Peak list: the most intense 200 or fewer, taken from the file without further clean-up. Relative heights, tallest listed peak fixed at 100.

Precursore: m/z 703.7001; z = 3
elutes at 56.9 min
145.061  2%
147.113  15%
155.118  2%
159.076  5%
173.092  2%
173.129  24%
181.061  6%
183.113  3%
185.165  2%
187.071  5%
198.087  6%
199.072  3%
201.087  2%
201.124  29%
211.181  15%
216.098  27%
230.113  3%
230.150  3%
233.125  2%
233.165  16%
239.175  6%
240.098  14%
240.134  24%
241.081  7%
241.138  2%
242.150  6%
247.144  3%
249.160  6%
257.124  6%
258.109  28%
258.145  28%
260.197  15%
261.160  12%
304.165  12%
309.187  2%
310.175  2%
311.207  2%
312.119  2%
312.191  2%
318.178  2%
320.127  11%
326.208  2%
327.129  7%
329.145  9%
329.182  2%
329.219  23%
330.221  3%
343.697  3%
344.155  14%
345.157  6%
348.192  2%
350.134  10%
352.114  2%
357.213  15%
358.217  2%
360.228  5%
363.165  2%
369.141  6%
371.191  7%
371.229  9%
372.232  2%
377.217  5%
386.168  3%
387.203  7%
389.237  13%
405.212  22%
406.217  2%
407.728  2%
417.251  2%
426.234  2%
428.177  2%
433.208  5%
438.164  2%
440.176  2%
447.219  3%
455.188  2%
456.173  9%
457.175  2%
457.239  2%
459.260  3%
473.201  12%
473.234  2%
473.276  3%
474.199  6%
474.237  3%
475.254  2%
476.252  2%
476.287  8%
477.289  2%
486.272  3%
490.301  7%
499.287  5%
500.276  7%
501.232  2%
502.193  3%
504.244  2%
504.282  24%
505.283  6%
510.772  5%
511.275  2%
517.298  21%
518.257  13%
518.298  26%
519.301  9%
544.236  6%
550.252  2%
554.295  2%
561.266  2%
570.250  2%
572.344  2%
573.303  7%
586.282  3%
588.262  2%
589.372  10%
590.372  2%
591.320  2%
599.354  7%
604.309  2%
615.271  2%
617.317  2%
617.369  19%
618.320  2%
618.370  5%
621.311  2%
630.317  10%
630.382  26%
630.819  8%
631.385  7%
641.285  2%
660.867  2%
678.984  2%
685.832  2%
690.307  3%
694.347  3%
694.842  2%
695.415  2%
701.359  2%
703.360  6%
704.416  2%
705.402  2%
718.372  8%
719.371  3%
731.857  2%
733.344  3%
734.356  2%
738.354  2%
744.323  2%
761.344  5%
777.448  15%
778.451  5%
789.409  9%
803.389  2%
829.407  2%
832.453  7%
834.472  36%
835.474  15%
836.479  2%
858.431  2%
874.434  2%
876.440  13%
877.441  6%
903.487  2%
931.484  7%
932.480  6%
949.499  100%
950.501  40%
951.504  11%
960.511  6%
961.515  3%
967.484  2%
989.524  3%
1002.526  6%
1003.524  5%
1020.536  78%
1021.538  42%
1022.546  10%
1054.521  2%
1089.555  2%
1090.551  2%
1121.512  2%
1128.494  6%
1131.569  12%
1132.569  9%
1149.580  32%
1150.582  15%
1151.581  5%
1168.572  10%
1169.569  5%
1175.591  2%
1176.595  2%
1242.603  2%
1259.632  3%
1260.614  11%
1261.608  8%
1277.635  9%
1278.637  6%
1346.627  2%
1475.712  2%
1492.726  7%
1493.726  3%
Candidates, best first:
  VTGVFISQQEAN(deam)GFLQELK - secure, 99%
Modifications: deamidation on N12 | Formula: C95H149N23O31 | Explained intensity: 77% | Cleavages seen: 16 of 18 | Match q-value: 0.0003 | From protein: Slr0924 protein (slr0924, Q55386) | Protein positions: 111-129 | Species: Synechocystis sp. | Measured neutral mass: 2108.078 Da | Stretches of unproven order: V1-T2, S7-Q8
Explained peaks: y1 (147.113) | int TG (159.076) | int EA-CO (173.092) | a2 (173.129) | b2-H2O (183.113) | int AN(deam) (187.071) | int SQ-H2O (198.087) | int EA (201.087) | b2 (201.124) | int SQ (216.098) | int QE-CO (230.113) | a3 (230.150) | int FI-CO (233.165) | int QE-H2O (240.098) | b3-H2O (240.134) | b3-H2O isotope (241.138) | int LQ (242.150) | int VF (247.144) | int QQ (257.124) | int QE (258.109) | b3 (258.145) | y2 (260.197) | int FI (261.160) | int GVF (304.165) | int GFL (318.178) | int N(deam)GF (320.127) | int QEA (329.145) | int ISQ (329.182) | a4 (329.219) | a4 isotope (330.221) | int SQQ (344.155) | int SQQ isotope (345.157) | int FIS (348.192) | b4 (357.213) | b4 isotope (358.217) | int VFI (360.228) | int LQE (371.191) | y3-H2O (371.229) | y3-H2O isotope (372.232) | int QQE (386.168) | y3 (389.237) | int TGVF (405.212) | int TGVF isotope (406.217) | int GVFI (417.251) | int N(deam)GFL (433.208) | int ISQQ (457.239) | int SQQE (473.201) | y8(2+) (475.254) | int FISQ (476.252) | a5 (476.287) | a5 isotope (477.289) | b5-H2O (486.272) | y4-H2O (499.287) | y4-NH3 (500.276) | b5 (504.282) | b5 isotope (505.283) | y9(2+) (510.772) | y9(2+) isotope (511.275) | y4 (517.298) | int FLQE (518.257) | a6 (589.372) | a6 isotope (590.372) | b6-H2O (599.354) | b6 (617.369) | b6 isotope (618.370) | y11-H2O(2+) (630.317) | y5 (630.382) | y11-H2O(2+) isotope (630.819) | y5 isotope (631.385) | y12-H2O(2+) (694.347) | y13-NH3(2+) (738.354) | y6 (777.448) | y6 isotope (778.451) | b8 (832.453) | y7 (834.472) | y7 isotope (835.474) | y7 2nd isotope (836.479) | y8-H2O (931.484) | y8-H2O isotope (932.480) | y8 (949.499) | y8 isotope (950.501) | y8 2nd isotope (951.504) | b9 (960.511) | b9 isotope (961.515) | y9-H2O (1002.526) | y9-H2O isotope (1003.524) | y9 (1020.536) | y9 isotope (1021.538) | y9 2nd isotope (1022.546) | b10 (1089.555) | b10 isotope (1090.551) | y10-H2O (1131.569) | y10-H2O isotope (1132.569) | y10 (1149.580) | y10 isotope (1150.582) | y10 2nd isotope (1151.581) | y11-H2O (1259.632) | y11-NH3 (1260.614) | y11-NH3 isotope (1261.608) | y11 (1277.635) | y11 isotope (1278.637) | y13-NH3 (1475.712) | y13 (1492.726) | y13 isotope (1493.726)

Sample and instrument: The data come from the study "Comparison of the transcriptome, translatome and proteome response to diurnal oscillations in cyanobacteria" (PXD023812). Taxonomy: Synechocystis sp. PCC 6803 substr. GT-I. The sample: strain: PCC 6803 substrain GT-I; material: cells; medium: BG-11; setting: turbidostat photobioreactor, artificial day-night light regime, 7% CO2. The proteins underwent trypsin digestion. MS instrument: Q Exactive HF | fragmentation: HCD.